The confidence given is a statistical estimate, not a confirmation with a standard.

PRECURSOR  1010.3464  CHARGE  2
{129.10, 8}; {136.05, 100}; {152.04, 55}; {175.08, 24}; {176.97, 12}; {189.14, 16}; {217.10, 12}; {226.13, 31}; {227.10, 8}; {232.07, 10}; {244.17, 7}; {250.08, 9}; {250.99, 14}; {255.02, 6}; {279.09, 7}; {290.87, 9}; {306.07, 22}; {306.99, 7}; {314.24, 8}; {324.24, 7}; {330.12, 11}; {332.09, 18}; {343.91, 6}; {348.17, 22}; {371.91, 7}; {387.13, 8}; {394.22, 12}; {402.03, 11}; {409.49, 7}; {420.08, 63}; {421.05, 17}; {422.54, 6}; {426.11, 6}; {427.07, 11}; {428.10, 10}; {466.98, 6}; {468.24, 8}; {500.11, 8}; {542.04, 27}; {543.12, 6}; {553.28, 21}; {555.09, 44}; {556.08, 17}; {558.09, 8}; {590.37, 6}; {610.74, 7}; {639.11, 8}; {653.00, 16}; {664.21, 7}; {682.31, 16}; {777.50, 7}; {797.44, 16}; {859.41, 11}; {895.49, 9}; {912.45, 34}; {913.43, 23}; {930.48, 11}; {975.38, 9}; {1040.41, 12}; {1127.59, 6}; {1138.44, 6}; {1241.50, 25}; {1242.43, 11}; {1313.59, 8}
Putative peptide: SEDYDAGGSQDDEGS[Phospho]HDR (confidence 0.99)
Mods: phosphorylation on S15; Intensity explained: 40%; Taxon: Mus musculus
Annotated peaks: 136.05 [Imm-Y], 912.45 [y8-98], 1241.50 [y12-98], 175.08 [y1], 913.43 [y8-98 isotope], 553.28 [y5-98], 332.09 [b3], 682.31 [y6-98], 189.14 [a2], 797.44 [y7-98], 217.10 [b2], 1040.41 [y9-98], 1242.43 [y12-98 isotope], 427.07 [y3], 895.49 [y7], 314.24 [b3-18], 664.21 [b6-17], 777.50 [b8-18], 1127.59 [y10-98], 466.98 [a4], 1138.44 [y9]

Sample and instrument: The sample was obtained from Mus musculus. Acquisition instrument: Orbitrap Fusion Lumos. The fragment scans are low resolution (about ±0.5 m/z).